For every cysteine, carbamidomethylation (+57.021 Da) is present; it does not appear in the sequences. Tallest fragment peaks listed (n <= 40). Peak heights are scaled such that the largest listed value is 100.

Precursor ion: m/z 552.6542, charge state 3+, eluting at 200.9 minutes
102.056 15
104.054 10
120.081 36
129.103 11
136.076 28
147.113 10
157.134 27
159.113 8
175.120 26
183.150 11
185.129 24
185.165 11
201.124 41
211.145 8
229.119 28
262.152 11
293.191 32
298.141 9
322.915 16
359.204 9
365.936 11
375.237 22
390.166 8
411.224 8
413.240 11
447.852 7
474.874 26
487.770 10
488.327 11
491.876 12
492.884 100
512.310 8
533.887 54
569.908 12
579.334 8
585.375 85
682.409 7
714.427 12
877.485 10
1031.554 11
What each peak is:
y1	175.12
y2	262.15
y3	375.24
y4	488.33
y5	585.38
y5^2+	293.19
y7	877.49
y8^2+	487.77
y9	1031.55
b2	185.13
b4	413.24
b5	512.31
b7	682.41
a2	157.13
PL-CO internal	183.15
LS internal	201.12
PL internal	211.15
VE internal	229.12
PYE internal	390.17
immonium E	102.06
immonium Y	136.08
Call: ALVEVLGPYEPLLSR
Estimated confidence: 0.99
Also possible: none close
Modifications: none
Chemical formula: C77H126N18O22
Monoisotopic mass: 1654.9294 Da
Mass error: +6.9 ppm
Intensity explained: 54%
Protein match: Reticulophagy regulator 3 (RETREG3, Q86VR2)
Organism: Homo sapiens
Precursor neutral mass: 1654.941 Da
Residues the ladder does not order: A1-L2, V3-E4, Y9-E10

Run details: The sample material stems from Homo sapiens. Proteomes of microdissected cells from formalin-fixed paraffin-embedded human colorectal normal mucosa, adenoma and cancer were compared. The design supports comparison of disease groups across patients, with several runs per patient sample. Recorded for this sample: material: colorectal tissue, microdissected cells (FFPE); clinical group: cancer. Digested with trypsin. These are HCD spectra.